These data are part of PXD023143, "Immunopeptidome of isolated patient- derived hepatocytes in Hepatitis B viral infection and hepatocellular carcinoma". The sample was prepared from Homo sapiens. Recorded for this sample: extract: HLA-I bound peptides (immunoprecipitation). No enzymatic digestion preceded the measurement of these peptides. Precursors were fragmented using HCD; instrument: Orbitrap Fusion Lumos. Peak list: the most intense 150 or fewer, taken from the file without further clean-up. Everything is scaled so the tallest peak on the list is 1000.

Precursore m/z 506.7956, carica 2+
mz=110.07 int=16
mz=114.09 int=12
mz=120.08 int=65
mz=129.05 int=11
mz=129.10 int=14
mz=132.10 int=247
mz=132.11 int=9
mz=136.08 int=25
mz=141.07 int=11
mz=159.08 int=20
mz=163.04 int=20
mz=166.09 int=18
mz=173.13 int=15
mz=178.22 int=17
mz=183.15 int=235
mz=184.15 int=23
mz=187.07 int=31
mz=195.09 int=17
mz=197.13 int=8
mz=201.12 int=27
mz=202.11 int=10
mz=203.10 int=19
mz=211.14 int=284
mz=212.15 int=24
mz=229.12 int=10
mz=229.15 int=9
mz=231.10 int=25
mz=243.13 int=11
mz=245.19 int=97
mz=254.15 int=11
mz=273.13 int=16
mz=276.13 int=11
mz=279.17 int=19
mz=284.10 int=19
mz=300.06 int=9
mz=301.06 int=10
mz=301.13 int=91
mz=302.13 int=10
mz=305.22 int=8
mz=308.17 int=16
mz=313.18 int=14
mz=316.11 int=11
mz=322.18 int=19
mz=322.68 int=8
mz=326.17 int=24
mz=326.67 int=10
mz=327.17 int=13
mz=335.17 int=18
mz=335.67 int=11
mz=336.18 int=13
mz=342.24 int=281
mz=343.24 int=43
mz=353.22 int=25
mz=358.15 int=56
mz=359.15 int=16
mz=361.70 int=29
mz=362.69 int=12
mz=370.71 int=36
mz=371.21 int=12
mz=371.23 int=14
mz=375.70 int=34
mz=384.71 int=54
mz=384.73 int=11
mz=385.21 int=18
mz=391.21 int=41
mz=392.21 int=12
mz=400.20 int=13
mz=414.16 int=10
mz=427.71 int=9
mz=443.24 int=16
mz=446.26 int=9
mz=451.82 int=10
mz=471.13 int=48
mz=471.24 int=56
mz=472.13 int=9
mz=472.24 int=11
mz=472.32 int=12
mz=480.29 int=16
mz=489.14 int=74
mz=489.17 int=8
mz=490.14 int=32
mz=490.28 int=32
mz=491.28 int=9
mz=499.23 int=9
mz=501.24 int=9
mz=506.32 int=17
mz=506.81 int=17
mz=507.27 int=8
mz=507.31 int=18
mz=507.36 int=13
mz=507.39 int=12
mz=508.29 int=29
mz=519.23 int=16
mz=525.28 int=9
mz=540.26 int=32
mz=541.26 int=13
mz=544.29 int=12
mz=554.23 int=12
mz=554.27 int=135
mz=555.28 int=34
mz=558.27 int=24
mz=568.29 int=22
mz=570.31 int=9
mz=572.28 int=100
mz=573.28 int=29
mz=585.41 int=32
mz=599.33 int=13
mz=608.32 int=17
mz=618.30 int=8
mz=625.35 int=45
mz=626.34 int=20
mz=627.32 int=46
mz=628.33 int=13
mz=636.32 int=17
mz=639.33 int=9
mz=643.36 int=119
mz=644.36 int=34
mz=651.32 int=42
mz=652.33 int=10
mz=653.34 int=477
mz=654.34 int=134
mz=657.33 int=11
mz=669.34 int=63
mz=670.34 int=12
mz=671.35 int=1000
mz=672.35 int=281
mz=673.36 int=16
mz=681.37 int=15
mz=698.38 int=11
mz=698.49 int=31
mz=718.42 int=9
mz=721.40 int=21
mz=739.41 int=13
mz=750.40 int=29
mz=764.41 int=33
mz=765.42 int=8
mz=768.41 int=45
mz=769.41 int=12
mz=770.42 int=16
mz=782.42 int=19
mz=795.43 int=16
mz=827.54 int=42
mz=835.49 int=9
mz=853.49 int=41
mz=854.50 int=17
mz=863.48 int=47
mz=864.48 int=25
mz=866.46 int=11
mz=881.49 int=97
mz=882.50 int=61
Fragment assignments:
- b6, 671.35
- b6-H2O, 653.34
- PL internal, 211.14
- y3, 342.24
- b6 13C, 672.35
- y1, 132.10
- PL-CO internal, 183.15
- b5-H2O, 554.27
- b6-H2O 13C, 654.34
- a6, 643.36
- b5, 572.28
- y2, 245.19
- b8, 881.49
- b2, 301.13
- b8 13C, 882.50
- b3, 358.15
- b4, 471.24
- b7^2, 384.71
- b8-H2O, 863.48
- b7, 768.41
- y3 13C, 343.24
- a8, 853.49
- b5-H2O 13C, 555.28
- b7-H2O^2, 375.70
- a6 13C, 644.36
- b5 13C, 573.28
- b7-H2O, 750.40
- TV internal, 201.12
- Imm-Y, 136.08
- b8-H2O 13C, 864.48
- PL internal 13C, 212.15
- PL-CO internal 13C, 184.15
- b7^2 13C, 385.21
- HG internal, 195.09
- a8 13C, 854.50
- b3 13C, 359.15
- HGL internal, 308.17
- b6 13C2, 673.36
- a4, 443.24
- Imm-H, 110.07
- a2, 273.13
- TV-CO internal, 173.13
- GLTV internal, 371.23
- b6^2, 336.18
- b6-H2O^2, 327.17
- b7 13C, 769.41
- y1-H2O, 114.09
- a5, 544.29
- b4 13C, 472.24
- b2 13C, 302.13
- VP internal, 197.13
Best hit: YHGLTVPLI - very high, 99%
Chemical formula: C49H77N11O12
Theoretical neutral mass: 1011.5753 Da
Precursor mass error: +1.3 ppm
Bonds covered: 7 of 8
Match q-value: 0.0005
Protein match: V-type proton ATPase subunit e 1 (ATP6V0E1, O15342)
Position in protein: 3-11
Protein's organism: Homo sapiens
Order not shown by the fragments: Y1-H2